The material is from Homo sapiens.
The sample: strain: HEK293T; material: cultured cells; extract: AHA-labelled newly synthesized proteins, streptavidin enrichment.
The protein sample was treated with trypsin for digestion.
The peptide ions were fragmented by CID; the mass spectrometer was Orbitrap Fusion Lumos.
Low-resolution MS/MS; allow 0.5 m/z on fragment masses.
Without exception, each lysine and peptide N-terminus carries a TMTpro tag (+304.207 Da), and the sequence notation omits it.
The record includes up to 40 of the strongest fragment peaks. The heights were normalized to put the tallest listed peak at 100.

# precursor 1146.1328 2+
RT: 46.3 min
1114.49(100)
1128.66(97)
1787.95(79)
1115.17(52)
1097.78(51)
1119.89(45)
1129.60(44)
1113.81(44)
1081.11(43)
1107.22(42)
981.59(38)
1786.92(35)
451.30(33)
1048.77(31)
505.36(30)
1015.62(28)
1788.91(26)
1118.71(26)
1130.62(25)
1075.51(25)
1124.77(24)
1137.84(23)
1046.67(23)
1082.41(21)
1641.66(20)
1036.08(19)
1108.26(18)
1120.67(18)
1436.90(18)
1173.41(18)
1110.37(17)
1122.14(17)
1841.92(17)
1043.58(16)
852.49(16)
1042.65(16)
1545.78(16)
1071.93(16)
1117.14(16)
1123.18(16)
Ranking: not identified
Measured neutral mass: 2290.251 Da